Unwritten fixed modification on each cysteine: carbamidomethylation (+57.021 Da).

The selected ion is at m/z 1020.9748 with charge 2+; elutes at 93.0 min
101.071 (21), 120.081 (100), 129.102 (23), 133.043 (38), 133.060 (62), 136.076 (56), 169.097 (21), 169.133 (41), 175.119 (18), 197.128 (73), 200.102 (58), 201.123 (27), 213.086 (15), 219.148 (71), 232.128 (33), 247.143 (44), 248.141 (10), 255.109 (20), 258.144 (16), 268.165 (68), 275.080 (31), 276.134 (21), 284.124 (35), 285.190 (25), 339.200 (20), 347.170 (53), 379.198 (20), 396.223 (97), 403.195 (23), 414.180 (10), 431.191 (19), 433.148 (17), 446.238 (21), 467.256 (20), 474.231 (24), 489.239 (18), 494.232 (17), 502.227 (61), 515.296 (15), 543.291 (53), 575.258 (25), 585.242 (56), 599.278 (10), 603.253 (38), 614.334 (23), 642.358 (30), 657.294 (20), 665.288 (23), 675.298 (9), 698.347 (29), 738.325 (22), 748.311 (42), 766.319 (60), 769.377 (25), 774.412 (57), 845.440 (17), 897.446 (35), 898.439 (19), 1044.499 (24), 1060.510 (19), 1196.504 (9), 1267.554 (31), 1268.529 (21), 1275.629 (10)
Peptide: GGCASGLYPDAFAPVAQFVN (90%)
Modified residues: only the fixed ones; Chemical formula: C92H133N23O28S; Mass error: -3.0 ppm; Share of listed intensity explained: 59%; Protein match: Neutrophil elastase (ELANE, P08246); Protein positions: 221-240; Species: Homo sapiens; Precursor neutral mass: 2039.935 Da
Assigned peaks: 133.060 y1, 232.128 y2, 379.198 y3, 774.412 y7, 845.440 y8, 1275.629 y12, 275.080 b3, 433.148 b5, 603.253 b7, 766.319 b8, 1196.504 b12, 1267.554 b13, 585.242 b7-H2O, 748.311 b8-H2O, 575.258 a7, 738.325 a8, 258.144 SGL internal, 268.165 APV internal, 284.124 PDA internal, 339.200 APVA internal, 347.170 AQF internal, 396.223 PVAQ internal, 431.191 PDAF internal, 446.238 VAQF internal, 502.227 PDAFA internal, 543.291 PVAQF internal, 599.278 PDAFAP internal, 642.358 PVAQFV internal, 101.071 Q immonium, 120.081 F immonium, 133.043 C(cam) immonium, 136.076 Y immonium

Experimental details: Species listed for the study: Mycobacterium tuberculosis and Homo sapiens. The sample: extract: FASP tryptic digest. Digestion enzyme: trypsin. Fragment spectra were generated by HCD and measured on Q Exactive.